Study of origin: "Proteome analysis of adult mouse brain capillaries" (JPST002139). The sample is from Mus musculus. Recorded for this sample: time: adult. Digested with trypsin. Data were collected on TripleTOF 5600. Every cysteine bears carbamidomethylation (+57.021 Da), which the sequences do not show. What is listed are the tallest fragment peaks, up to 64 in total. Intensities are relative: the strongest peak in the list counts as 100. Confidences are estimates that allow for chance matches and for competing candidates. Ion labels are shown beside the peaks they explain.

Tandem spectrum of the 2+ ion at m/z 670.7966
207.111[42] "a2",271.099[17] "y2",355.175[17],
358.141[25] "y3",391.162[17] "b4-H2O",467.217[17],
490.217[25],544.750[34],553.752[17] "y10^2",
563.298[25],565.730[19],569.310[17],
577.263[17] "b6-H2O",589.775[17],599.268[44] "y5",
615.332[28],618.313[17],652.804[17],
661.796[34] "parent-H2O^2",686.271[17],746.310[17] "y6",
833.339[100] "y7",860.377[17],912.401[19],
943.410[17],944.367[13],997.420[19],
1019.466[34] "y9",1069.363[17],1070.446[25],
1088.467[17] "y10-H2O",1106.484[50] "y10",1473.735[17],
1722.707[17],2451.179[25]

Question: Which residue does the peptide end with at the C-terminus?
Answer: Aspartate, D.

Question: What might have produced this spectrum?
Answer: SFSSVSM(ox)QLSHD
Confidence: confident

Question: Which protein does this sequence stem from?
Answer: Caveolin-2 (Cav2, Q9WVC3), residues 151 to 162.

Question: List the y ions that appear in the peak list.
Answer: y2, y3, y5, y6, y7, y9 and y10.

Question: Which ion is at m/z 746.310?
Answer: The peak at m/z 746.310 is y6: the last 6 residues (MQLSHD), charge 1+.

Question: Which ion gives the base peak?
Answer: m/z 833.339 corresponds to y7, i.e. the last 7 residues (SMQLSHD), charge 1+.